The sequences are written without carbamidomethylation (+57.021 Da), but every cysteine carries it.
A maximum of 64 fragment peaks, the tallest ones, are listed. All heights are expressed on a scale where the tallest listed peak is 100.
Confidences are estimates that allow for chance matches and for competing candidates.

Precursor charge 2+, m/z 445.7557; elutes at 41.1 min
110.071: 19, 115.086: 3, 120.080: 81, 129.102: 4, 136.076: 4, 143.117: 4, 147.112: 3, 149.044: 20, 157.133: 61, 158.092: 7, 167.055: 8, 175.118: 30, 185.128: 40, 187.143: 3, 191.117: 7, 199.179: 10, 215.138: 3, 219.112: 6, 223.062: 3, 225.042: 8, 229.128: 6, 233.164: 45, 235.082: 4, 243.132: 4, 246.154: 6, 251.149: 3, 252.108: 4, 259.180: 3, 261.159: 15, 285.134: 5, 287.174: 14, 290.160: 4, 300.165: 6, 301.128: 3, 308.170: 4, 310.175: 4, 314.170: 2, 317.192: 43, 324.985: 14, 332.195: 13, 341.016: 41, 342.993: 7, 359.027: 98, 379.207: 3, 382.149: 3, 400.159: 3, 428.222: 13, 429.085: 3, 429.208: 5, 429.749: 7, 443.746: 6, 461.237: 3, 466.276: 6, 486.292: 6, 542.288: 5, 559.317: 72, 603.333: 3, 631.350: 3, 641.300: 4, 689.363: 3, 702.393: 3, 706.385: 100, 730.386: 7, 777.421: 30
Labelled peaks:
y1 +R	175.118
y2 +A	246.154
y3 +A	317.192
y5 +LE	559.317
y6 +F	706.385
y7 +A	777.421
b2 +LA	185.128
b3 +F	332.195
y1-NH3	158.092
y2-NH3	229.128
y3-NH3	300.165
y4-H2O	428.222
y4-NH3	429.208
y5-NH3	542.288
y6-NH3	689.363
a2	157.133
internal-AF-CO	191.117
internal-LE-CO	215.138
internal-AF	219.112
internal-FL-CO	233.164
internal-LE	243.132
internal-FL	261.159
internal-LEA	314.170
internal-AFLE	461.237
F immonium	120.080
Candidates:
- LAFLEAAR (confident, 99%)
Theoretical neutral mass: 889.5022 Da
Mass error: -6.0 ppm
Source protein: Ethanolamine-phosphate cytidylyltransferase (PCYT2, Q99447)
Neutral mass: 889.497 Da
Residues the ladder does not order: L4-E5

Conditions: Sample source (organism): Homo sapiens. Fragmentation was carried out by HCD.